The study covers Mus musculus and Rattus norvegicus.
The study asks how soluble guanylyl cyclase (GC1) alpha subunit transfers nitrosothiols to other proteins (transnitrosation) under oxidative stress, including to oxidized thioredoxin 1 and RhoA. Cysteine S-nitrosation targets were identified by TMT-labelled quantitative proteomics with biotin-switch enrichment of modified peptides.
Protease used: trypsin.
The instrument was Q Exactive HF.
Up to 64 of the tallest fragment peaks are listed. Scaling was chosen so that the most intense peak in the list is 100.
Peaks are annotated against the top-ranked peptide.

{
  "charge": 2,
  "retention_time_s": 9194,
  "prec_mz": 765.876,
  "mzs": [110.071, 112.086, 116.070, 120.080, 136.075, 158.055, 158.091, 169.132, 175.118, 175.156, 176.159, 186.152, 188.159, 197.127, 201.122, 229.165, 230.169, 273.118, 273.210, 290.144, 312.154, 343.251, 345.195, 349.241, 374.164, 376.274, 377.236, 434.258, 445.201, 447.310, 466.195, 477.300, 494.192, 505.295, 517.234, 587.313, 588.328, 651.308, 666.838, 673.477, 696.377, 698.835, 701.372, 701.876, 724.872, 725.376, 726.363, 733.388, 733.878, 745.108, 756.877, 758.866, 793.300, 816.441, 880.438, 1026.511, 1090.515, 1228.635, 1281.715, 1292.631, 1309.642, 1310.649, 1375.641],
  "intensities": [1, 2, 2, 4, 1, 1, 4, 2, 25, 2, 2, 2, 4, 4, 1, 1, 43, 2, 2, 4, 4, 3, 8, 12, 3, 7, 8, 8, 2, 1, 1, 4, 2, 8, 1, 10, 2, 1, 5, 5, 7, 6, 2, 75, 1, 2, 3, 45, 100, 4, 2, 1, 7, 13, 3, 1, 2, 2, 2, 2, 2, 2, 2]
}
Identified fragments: 175.118 is y1, 290.144 is y2, 651.308 is y5, 377.236 is b1, 434.258 is b2, 505.295 is b3, 880.438 is b6, 158.091 is y1-NH3, 273.118 is y2-NH3, 374.164 is y3-NH3, 587.313 is y5-CH4SO, 1090.515 is y10-CH4SO, 588.328 is b4-CH4SO, 816.441 is b6-CH4SO, 1292.631 is b10-CH4SO, 349.241 is a1, 477.300 is a3, 733.878 is p-CH4SO++, 112.086 is imm. R-NH3, 120.080 is imm. F, 230.169 is cleaved tag
Interpretation: (+229.16)-FGAM(+15.99)LDM(+15.99)LTDR - 99%
Mods: a TMT 6/10/11-plex tag on the N-terminus, oxidation on M4 and oxidation on M7
Bonds covered: 6 of 10
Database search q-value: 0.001
Order not shown by the fragments: M4-D6, M7-T9